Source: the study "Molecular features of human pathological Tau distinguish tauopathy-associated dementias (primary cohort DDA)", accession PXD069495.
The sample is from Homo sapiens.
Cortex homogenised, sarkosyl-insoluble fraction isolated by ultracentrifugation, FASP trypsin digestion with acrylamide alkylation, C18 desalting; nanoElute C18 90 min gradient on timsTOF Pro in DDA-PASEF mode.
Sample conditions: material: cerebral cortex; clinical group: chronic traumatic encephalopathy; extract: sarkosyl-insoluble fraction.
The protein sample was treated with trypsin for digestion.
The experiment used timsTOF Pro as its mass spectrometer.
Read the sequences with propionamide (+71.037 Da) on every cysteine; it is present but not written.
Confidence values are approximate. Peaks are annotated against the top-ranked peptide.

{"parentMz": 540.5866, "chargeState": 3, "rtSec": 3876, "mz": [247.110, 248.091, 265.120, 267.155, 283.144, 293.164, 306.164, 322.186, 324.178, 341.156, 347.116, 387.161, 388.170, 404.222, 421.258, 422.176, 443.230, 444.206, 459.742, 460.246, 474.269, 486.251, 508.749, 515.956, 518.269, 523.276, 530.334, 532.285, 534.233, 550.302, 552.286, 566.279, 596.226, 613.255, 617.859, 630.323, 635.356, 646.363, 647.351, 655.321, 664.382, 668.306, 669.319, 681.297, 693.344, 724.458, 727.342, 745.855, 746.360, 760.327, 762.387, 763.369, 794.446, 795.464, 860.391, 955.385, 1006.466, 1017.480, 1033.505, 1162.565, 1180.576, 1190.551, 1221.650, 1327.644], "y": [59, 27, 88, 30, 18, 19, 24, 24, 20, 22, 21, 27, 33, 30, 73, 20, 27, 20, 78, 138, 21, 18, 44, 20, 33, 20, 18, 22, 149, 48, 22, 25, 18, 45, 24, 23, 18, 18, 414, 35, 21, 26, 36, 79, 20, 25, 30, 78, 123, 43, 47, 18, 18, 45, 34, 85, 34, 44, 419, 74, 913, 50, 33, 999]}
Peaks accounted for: y2 322.19, y3 421.26, y4 550.30, y5 647.35, y5^2 324.18, y6 762.39, y7^2 459.74, y8 1033.51, y9 1180.58, y10 1327.64, y11^2 745.86, y4-H2O 532.29, y5-NH3 630.32, y8-NH3^2 508.75, y9-H2O 1162.57, y10-H2O^2 655.32, b3-H2O 422.18, b7-H2O 955.39, a2 265.12, internal DRD 387.16, internal FDRD 534.23, y11^2 isotope 746.36
Rank 1: EYFFDRDPEVFR (firm)
Modified residues: none
Formula: C76H102N18O22
Calculated mass: 1618.7416 Da
Mass error: -2.2 ppm
Bonds covered: 10 of 11
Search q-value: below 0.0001
Source protein: A-type voltage-gated potassium channel KCND3 (KCND3, Q9UK17)
Location: 81-92
Taxon: Homo sapiens
Precursor neutral mass: 1618.738 Da